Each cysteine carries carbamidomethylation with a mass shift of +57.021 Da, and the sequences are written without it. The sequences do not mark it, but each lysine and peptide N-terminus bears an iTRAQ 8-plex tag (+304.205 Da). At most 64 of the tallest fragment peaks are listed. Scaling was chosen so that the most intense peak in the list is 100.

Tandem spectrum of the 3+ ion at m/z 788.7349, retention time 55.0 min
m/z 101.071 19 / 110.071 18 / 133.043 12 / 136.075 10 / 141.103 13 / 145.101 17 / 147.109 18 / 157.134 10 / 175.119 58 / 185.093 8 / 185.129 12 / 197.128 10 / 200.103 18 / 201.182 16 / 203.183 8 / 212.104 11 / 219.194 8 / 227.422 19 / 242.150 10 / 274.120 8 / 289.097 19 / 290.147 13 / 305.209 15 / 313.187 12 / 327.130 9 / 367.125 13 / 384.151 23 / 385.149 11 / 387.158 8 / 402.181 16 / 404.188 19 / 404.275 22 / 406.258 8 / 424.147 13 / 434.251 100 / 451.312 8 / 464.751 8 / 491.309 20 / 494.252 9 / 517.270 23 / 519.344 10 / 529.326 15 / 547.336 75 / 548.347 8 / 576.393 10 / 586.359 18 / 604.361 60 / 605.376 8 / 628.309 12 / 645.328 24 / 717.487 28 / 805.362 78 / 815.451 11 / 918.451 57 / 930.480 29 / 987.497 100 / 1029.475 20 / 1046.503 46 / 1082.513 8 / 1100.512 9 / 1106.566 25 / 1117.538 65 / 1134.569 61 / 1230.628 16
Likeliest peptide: EIGPNDGFLAQLCQLNDR
ID confidence: secure, 99%
Close rivals: none
Mods: only the fixed ones | Formula: C94[13C]7H162N29[15N]O33S | Theoretical neutral mass: 2363.1846 Da | Mass error: -0.8 ppm | Backbone bonds with an ion: 16 of 17 | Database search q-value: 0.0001 | Protein: Dual specificity protein phosphatase (DUSP3, A0A452FUN1) | Position in protein: 159-176 | Observed mass: 2363.183 Da | Residues whose order the peaks leave open: P4-N5
Assignments: 101.071 = immonium Q | 133.043 = immonium C(cam) | 157.134 = LA-CO internal | 175.119 = y_1 | 185.129 = LA internal | 200.103 = AQ internal | 212.104 = PN internal | 242.150 = QL internal | 274.120 = LC internal | 289.097 = CQ internal | 290.147 = y_2 | 305.209 = cleaved tag | 313.187 = LAQ internal | 327.130 = PND internal | 384.151 = GPND internal | 387.158 = y_3-NH3 | 402.181 = QLC internal | 404.188 = y_3 | 406.258 = a_1 | 434.251 = b_1 | 517.270 = y_4 | 519.344 = a_2 | 529.326 = b_2-H2O | 547.336 = b_2 | 586.359 = b_3-H2O | 604.361 = b_3 | 628.309 = y_5-NH3 | 645.328 = y_5 | 805.362 = y_6 | 815.451 = b_5 | 918.451 = y_7 | 930.480 = b_6 | 987.497 = b_7 | 1029.475 = y_8-NH3 | 1046.503 = y_8 | 1100.512 = y_9-NH3 | 1117.538 = y_9 | 1134.569 = b_8 | 1230.628 = y_10

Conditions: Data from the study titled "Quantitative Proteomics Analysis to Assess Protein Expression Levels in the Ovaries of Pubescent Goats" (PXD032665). The sample comes from Capra hircus. Sample conditions: strain: Anhui white goat; material: ovary; itraq mix: prepubertal and pubertal ovaries. Proteins were subjected to digestion with trypsin. The spectra were recorded on Q Exactive HF.